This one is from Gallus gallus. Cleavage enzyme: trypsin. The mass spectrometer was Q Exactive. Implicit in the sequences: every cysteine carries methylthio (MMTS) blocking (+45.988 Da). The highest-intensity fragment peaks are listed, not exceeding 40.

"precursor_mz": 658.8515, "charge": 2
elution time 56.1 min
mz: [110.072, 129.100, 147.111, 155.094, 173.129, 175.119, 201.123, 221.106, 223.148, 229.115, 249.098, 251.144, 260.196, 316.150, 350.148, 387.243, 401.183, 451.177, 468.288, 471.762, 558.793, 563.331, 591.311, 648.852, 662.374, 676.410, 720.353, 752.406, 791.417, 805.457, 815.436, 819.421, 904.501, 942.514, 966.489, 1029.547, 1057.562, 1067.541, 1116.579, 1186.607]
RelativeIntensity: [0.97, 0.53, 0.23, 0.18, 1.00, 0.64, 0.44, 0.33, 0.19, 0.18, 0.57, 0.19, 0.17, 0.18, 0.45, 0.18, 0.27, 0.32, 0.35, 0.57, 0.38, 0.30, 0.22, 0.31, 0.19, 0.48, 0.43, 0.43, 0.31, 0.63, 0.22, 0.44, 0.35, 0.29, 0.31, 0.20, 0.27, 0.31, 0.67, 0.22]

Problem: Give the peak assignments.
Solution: H immonium at 110.07; a2+ at 173.13; y1+ at 175.12; b2+ at 201.12; y7++ at 471.76; y9++ at 558.79; y4+ at 563.33; y5+ at 676.41; y6+ at 805.46; y7+ at 942.51; y8+ at 1029.55; y9+ at 1116.58

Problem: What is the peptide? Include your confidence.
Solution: TVSSHEIFLQR (prob. 99%)

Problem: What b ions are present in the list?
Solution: b2.